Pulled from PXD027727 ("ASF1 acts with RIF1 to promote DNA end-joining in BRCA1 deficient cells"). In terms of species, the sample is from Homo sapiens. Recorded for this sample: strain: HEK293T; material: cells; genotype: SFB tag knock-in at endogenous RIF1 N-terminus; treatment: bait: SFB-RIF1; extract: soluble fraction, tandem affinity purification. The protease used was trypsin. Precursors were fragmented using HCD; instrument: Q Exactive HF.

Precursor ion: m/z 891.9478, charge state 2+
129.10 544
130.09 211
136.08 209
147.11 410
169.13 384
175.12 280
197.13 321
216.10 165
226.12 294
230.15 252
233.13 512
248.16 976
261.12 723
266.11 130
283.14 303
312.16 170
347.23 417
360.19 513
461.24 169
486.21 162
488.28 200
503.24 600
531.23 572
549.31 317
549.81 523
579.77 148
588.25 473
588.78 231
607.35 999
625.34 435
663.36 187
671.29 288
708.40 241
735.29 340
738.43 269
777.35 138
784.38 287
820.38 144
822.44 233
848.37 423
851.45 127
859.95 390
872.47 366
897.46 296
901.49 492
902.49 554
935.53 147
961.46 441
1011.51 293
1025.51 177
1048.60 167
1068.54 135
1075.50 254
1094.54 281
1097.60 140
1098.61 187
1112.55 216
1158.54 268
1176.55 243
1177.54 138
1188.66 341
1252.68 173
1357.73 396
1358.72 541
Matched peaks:
147.11 y1 +K
248.16 y2 +T
347.23 y3 +V
607.35 y5 +PY
708.40 y6 +T
822.44 y7 +N
935.53 y8 +I
1048.60 y9 +L
266.11 b3 +(-17.03)-QGP
531.23 b5 +QH
588.25 b6 +G
735.29 b7 +M(+15.99)
848.37 b8 +L
961.46 b9 +I
1075.50 b10 +N
1176.55 b11 +T
588.78 b11++
129.10 y1-H2O
130.09 y1-NH3
230.15 y2-H2O
1188.66 y11-CH4SO
671.29 b7-CH4SO
784.38 b8-CH4SO
897.46 b9-CH4SO
1011.51 b10-CH4SO
1112.55 b11-CH4SO
1158.54 b11-H2O
579.77 b11-H2O++
503.24 a5
820.38 a8
859.95 prec-CH4SO++
283.14 internal GPQ
360.19 internal PYV
461.24 internal TPYV
136.08 imm(Y)
Possible sequences:
1. (-17.03)-QGPQHGM(+15.99)LINTPYVTK [very high, 99%]
PTMs: cyclisation to pyroglutamate on the N-terminus and oxidation on M7 | Molecular formula: C79H123N21O24S | Error: +2.2 ppm | Matched intensity: 58% | Species: Homo sapiens | Neutral mass: 1781.881 Da | Order taken from the database: Q1-P3, Q4-H5, P12-Y13